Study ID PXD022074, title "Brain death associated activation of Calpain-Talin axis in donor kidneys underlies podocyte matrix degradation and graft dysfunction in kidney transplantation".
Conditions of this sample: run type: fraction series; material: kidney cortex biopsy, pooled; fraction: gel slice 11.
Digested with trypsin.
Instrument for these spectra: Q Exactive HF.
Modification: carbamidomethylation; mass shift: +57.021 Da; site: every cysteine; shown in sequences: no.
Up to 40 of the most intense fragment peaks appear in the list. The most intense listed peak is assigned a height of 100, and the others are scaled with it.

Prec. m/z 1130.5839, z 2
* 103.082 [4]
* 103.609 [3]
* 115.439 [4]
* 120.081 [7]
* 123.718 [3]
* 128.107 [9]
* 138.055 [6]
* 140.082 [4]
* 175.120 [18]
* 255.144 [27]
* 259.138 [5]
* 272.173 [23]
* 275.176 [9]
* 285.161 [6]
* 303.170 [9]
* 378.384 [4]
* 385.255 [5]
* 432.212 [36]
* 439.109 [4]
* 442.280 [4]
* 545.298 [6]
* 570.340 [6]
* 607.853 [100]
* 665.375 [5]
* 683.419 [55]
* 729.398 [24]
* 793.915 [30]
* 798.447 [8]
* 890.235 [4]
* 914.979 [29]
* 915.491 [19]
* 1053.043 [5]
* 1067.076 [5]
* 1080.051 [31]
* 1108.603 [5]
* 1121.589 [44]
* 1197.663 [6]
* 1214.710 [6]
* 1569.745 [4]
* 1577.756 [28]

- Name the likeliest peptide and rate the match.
  [+42.0106]-LFELEEQDLFRDIQGLPR (strong, 90%)

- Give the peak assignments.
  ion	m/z
immonium F	120.081
a1	128.107
y1	175.120
y2-NH3	255.144
y2	272.173
a2	275.176
b2-H2O	285.161
b2	303.170
y3	385.255
b3	432.212
y4	442.280
b4	545.298
y5	570.340
y10^2	607.853
y11^2	665.375
y6	683.419
y12^2	729.398
y13^2	793.915
y7	798.447
y15^2	914.979
y17^2	1053.043
p-H2O^2	1121.589
y10-NH3	1197.663
y10	1214.710
b12	1577.756

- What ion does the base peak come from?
  The m/z 607.853 peak is y10^2, meaning the last 10 residues (LFRDIQGLPR), charge 2+.